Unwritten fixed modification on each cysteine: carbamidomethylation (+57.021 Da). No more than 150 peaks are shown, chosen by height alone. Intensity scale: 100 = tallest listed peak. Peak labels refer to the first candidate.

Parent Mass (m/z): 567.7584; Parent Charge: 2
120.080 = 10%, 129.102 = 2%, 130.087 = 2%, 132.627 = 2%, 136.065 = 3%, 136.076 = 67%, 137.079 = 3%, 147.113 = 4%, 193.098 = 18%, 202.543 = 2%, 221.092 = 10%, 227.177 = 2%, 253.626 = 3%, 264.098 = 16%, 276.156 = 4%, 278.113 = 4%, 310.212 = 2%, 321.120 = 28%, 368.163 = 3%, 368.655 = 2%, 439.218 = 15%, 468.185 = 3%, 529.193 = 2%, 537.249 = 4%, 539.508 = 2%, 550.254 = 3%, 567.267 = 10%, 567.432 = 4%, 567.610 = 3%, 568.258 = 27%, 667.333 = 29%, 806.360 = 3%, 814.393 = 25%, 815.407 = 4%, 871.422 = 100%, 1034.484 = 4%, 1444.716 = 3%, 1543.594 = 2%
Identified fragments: 871.422 y7+; 136.076 imm(Y); 667.333 y5+; 321.120 b3+; 814.393 y6+; 193.098 YG-CO internal; 264.098 b2+; 439.218 y3+; 120.080 imm(F); 221.092 YG internal; 276.156 y2+; 1034.484 y8+; 147.113 y1+; 550.254 y4-H2O+; 137.079 imm(Y) isotope; 468.185 b4+; 368.163 YGF internal; 129.102 y1-H2O+; 130.087 y1-NH3+
First choice: [Carbamyl]-GYGFVEYEK (prob. 85%)
Modifications: carbamylation on the N-terminus; Formula: C53H71N11O17; Error: -0.6 ppm; Backbone bonds with an ion: 7 of 8; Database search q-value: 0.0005; Order taken from the database: V5-E6

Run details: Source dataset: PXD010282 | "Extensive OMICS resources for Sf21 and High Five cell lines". The study's record names Spodoptera frugiperda and Trichoplusia ni. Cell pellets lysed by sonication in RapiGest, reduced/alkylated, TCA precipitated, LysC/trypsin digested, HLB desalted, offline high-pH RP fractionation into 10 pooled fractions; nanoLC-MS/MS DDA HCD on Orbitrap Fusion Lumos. Experimental condition: strain: High Five; material: cells; extract: tryptic peptides, high pH reversed-phase prefractionated; method: MaxQuant Andromeda peak list, HCD FTMS. The proteins underwent trypsin digestion. Fragments with a clear isotope pattern were recalculated as singly charged ions.